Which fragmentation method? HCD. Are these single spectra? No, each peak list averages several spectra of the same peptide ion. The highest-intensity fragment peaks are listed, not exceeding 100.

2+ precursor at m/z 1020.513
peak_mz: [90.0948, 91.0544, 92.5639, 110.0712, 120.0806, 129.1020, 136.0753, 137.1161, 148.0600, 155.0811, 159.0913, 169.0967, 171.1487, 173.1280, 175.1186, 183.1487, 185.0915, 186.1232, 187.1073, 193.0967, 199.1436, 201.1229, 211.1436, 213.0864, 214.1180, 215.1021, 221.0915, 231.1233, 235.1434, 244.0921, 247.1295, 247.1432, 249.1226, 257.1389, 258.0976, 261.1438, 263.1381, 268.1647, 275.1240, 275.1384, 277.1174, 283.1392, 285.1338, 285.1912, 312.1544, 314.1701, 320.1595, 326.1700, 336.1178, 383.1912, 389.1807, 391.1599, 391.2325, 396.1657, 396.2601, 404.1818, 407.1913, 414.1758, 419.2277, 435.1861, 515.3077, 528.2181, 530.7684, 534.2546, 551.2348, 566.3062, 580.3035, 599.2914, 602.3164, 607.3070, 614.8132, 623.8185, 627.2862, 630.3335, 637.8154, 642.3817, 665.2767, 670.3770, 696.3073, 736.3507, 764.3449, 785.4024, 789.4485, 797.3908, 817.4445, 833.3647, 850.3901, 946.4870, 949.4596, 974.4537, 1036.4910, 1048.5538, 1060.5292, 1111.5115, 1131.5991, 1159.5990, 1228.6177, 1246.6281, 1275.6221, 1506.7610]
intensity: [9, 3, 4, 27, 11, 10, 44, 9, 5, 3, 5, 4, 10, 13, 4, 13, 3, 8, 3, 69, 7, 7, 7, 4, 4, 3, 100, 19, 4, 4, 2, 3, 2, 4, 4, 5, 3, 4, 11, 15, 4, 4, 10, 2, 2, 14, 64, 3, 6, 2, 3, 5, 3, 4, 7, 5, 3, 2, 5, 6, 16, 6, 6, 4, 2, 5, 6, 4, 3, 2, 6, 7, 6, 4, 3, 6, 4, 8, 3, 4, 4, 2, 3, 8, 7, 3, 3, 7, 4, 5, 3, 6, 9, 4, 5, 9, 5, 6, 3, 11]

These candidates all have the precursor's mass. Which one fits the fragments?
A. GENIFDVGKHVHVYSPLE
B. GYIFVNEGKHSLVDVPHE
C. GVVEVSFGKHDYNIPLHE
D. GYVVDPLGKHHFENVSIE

Final answer: D, GYVVDPLGKHHFENVSIE. Tally of matched b and y ions: 2 for A, 3 for B, 1 for C and 11 for D.

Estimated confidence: almost certain
What each peak is: 148.0600: y1, 261.1438: y2, 974.4537: y8, 1111.5115: y9, 1506.7610: y13, 221.0915: b2, 320.1595: b3, 419.2277: b4, 534.2546: b5, 602.3164: b11^2+, 797.3908: b14^2+, 1048.5538: b10-18, 193.0967: a2, 391.2325: a4, 169.0967: internal-VS-18, 171.1487: internal-VV-28, 173.1280: internal-SI-28, 183.1487: internal-PL-28, 185.0915: internal-DP-28, 186.1232: internal-GK, 187.1073: internal-VS, 199.1436: internal-VV, 201.1229: internal-SI, 211.1436: internal-PL, 213.0864: internal-DP, 214.1180: internal-NV, 215.1021: internal-VD, 235.1434: internal-YV-28, 244.0921: internal-EN, 247.1295: internal-HH-28, 249.1226: internal-FE-28, 257.1389: internal-HF-28, 263.1381: internal-YV, 268.1647: internal-PLG, 275.1240: internal-HH, 277.1174: internal-FE, 285.1338: internal-HF, 312.1544: internal-VDP, 314.1701: internal-VVD, 326.1700: internal-DPL, 383.1912: internal-DPLG, 391.1599: internal-FEN, 396.1657: internal-HFE-18, 396.2601: internal-PLGK, 414.1758: internal-HFE, 528.2181: internal-HFEN, 551.2348: internal-HHFE, 670.3770: internal-PLGKHH, 110.0712: imm. H, 120.0806: imm. F, 136.0753: imm. Y